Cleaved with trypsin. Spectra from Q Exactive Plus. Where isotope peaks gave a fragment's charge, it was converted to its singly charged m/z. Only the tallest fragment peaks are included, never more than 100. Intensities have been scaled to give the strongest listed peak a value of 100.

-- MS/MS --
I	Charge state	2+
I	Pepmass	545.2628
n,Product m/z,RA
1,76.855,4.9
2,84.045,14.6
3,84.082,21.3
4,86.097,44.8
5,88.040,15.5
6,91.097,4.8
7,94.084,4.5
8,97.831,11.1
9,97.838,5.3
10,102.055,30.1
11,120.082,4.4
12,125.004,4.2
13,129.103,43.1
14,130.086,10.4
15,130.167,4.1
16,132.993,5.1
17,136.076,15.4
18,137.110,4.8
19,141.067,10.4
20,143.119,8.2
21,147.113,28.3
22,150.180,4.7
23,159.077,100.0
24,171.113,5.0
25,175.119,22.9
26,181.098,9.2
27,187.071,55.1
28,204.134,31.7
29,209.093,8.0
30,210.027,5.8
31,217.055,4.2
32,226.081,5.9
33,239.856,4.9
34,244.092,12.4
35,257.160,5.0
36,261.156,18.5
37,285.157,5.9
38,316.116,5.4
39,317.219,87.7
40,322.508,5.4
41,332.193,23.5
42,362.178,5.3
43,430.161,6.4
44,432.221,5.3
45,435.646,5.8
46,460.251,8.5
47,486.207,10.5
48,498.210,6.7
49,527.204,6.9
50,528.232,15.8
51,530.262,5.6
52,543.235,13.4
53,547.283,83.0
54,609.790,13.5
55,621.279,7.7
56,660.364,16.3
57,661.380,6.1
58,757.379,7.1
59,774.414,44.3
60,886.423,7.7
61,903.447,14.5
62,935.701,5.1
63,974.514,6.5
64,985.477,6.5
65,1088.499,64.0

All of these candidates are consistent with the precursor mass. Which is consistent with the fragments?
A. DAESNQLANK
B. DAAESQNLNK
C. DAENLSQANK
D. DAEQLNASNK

Pick C, DAENLSQANK.

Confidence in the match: 0.99
Ion assignments: {"159.077": "a2", "547.283": "y5", "187.071": "b2", "86.097": "imm L/I", "774.414": "y7", "129.103": "y1-H2O", "102.055": "imm E", "147.113": "y1", "332.193": "y3", "84.082": "imm K-NH3", "261.156": "y2", "660.364": "y6", "88.040": "a1", "84.045": "imm E-H2O", "903.447": "y8", "543.235": "b5", "244.092": "EN internal", "130.086": "y1-NH3", "460.251": "y4", "886.423": "y8-NH3", "757.379": "y7-NH3", "430.161": "b4", "226.081": "EN-H2O internal", "530.262": "y5-NH3", "316.116": "b3"}